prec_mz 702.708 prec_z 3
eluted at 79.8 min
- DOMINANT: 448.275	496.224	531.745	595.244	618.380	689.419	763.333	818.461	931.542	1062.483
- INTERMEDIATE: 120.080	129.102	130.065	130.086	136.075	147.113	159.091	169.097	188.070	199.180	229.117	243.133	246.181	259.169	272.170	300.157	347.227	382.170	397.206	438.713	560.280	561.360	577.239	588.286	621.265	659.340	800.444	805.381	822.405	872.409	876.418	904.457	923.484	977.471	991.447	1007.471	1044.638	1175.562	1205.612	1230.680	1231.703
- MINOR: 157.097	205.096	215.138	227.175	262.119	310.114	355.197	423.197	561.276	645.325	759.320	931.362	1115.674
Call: GHDLGDPAIDALLEAGITTVK
Est. probability: 0.99
Modifications: none; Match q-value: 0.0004; Measured neutral mass: 2105.102 Da
Peak identities: 147.11 y1, 246.18 y2, 347.23 y3, 448.28 y4, 561.36 y5, 618.38 y6, 689.42 y7, 818.46 y8, 931.54 y9, 1044.64 y10, 1115.67 y11, 1230.68 y12, 310.11 b3, 423.20 b4, 595.24 b6, 763.33 b8, 382.17 b8++, 876.42 b9, 438.71 b9++, 991.45 b10, 496.22 b10++, 1062.48 b11, 531.75 b11++, 1175.56 b12, 588.29 b12++, 129.10 y1-H2O, 130.09 y1-NH3, 800.44 y8-H2O, 577.24 b6-H2O, 169.10 int(PA), 199.18 int(LL-CO), 215.14 int(IT), 227.18 int(LL), 229.12 int(DL), 243.13 int(LE), 300.16 int(AID), 397.21 int(DPAI)

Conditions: The peptides come from proteins digested with trypsin. The measurements used Q Exactive as the mass spectrometer and HCD for fragmentation.